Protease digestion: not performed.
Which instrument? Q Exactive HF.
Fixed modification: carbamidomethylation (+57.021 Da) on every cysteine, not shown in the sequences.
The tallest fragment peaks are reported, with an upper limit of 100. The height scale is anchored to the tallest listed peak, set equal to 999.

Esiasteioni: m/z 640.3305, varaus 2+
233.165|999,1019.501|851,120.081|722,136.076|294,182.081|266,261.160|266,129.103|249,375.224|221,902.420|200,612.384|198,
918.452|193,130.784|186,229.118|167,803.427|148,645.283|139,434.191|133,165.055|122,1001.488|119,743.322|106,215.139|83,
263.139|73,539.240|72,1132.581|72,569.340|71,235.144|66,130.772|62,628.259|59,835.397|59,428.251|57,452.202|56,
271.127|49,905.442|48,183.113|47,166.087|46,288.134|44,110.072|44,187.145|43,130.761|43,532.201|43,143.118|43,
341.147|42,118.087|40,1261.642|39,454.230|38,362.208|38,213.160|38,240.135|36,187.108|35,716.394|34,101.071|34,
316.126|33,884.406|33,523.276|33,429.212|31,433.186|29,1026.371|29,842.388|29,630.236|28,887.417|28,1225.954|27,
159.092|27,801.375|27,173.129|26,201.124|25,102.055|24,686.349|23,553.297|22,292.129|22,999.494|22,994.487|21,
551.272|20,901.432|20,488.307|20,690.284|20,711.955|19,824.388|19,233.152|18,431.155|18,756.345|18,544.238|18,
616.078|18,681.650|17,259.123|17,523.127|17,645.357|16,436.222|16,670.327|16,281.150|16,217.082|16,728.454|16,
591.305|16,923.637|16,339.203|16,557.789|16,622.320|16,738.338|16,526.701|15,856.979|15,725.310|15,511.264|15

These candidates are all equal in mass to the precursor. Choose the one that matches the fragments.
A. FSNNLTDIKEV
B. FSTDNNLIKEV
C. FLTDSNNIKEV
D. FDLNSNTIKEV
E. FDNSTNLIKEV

C
The number of matched b and y ions is 6 for A, 6 for B, 11 for C, 5 for D and 5 for E.

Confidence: very strong
Peak annotations:
mz,ion
102.055,Imm-E
118.087,y1
120.081,Imm-F
187.145,int. LT-CO
215.139,int. LT
217.082,int. TD
229.118,y2-H2O
233.165,a2
261.160,b2
316.126,int. SNN
362.208,b3
375.224,y3
429.212,int. SNNI
431.155,int. DSNN
488.307,y4
557.789,y10-H2O++
716.394,y6
803.427,y7
901.432,y8-NH3
905.442,b8
918.452,y8
1001.488,y9-H2O
1019.501,y9
1132.581,y10